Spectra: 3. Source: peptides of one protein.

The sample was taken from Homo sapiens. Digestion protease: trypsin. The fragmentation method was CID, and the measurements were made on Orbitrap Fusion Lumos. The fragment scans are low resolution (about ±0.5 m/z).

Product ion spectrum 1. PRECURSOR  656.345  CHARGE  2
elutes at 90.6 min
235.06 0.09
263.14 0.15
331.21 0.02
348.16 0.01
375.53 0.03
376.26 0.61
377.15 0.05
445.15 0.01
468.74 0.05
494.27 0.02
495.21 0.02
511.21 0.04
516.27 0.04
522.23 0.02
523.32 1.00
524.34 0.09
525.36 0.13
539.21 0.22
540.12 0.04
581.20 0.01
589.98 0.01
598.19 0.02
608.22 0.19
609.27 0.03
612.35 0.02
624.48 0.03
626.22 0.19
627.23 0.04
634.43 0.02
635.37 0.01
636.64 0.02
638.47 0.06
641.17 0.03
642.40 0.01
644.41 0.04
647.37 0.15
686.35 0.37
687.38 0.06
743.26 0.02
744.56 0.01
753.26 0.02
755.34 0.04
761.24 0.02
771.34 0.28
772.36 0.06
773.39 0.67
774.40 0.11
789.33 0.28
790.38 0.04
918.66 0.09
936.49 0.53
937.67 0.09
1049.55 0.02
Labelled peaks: a2 = 235.06; b2 = 263.14; a3 = 348.16; y1 = 376.26; y1 M+1 = 377.15; y5^2 = 468.74; a4 = 511.21; y6-H2O^2 = 516.27; y2 = 523.32; y2 M+1 = 524.34; y6^2 = 525.36; b4 = 539.21; b4 M+1 = 540.12; b5-H2O = 608.22; b5 = 626.22; b5 M+1 = 627.23; parent-H2O^2 = 647.37; y3 = 686.35; y3 M+1 = 687.38; y4-H2O = 755.34; b6-H2O = 771.34; b6-H2O M+1 = 772.36; y4 = 773.39; y4 M+1 = 774.40; b6 = 789.33; b6 M+1 = 790.38; y5 = 936.49; y5 M+1 = 937.67; y6 = 1049.55
Peptide candidates: {"DFLYSYFK[TMT6plex]": "confident"}

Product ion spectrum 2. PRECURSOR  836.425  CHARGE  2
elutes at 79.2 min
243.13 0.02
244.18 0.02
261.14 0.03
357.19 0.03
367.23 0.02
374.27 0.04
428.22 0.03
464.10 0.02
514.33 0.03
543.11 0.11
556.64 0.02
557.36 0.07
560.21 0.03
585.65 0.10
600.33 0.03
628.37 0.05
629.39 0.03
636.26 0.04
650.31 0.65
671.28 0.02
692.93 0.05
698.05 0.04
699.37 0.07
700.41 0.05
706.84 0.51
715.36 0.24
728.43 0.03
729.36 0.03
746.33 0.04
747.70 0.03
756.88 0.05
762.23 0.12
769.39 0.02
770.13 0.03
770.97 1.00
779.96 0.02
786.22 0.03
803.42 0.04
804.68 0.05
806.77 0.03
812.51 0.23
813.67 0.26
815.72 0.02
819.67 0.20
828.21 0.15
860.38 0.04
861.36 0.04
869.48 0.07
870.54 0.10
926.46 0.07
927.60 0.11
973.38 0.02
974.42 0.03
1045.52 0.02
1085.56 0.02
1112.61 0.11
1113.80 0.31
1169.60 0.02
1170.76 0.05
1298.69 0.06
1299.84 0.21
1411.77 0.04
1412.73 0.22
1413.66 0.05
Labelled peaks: y2-H2O = 243.13; y2 = 261.14; y3-NH3 = 357.19; b1 = 367.23; y3 = 374.27; b2 = 514.33; y5 = 560.21; b9^2 = 585.65; a3 = 600.33; b3 = 628.37; b10^2 = 650.31; b4 = 699.37; b11^2 = 706.84; y6-H2O = 728.43; y6-NH3 = 729.36; y6 = 746.33; y7 = 803.42; b5 = 812.51; parent-NH3^2 = 828.21; y8 = 860.38; b6 = 869.48; b7 = 926.46; b8 = 1112.61; b9 = 1169.60; b10 = 1298.69; b11 = 1411.77
Peptide candidates: {"[TMT6plex]-HFNALGGWGELQN": "confident"}

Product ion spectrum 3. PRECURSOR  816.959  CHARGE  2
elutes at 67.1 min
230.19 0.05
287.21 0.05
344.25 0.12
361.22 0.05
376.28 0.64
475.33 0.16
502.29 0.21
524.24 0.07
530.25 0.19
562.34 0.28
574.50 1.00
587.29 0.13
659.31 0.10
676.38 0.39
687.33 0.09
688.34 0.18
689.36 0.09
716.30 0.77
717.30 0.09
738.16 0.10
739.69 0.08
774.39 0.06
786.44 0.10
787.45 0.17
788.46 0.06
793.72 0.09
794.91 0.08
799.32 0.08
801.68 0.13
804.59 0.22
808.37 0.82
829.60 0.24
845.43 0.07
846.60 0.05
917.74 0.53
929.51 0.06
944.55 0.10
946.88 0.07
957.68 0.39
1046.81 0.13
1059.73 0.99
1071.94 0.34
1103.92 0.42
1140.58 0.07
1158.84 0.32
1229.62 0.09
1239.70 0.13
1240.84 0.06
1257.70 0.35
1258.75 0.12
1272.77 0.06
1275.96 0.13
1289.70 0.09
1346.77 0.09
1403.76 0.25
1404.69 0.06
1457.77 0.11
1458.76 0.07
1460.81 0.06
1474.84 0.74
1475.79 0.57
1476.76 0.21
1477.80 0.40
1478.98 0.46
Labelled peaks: b1 = 287.21; b2 = 344.25; y1 = 376.28; y2 = 475.33; a3 = 502.29; y7^2 = 524.24; b3 = 530.25; y3 = 562.34; b4 = 587.29; y4 = 676.38; b5 = 716.30; b5 M+1 = 717.30; y5 = 804.59; parent-H2O^2 = 808.37; b6 = 829.60; y6 = 917.74; a7 = 929.51; b7 = 957.68; y7 = 1046.81; y8 = 1103.92; b9-H2O = 1140.58; b9 = 1158.84; b10-H2O = 1239.70; b10 = 1257.70; b10 M+1 = 1258.75; y9-NH3 = 1272.77; y9 = 1289.70; y10 = 1346.77
Peptide candidates: {"[TMT6plex]-GGWGELQNSVK[TMT6plex]": "confident"}

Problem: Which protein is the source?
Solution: Leukotriene A-4 hydrolase (LTA4H, P09960).

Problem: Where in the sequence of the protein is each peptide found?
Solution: HFNALGGWGELQN (340-352), GGWGELQNSVK (345-355), DFLYSYFK (427-434).

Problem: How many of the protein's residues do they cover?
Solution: 4% of the sequence (24 out of 611 residues).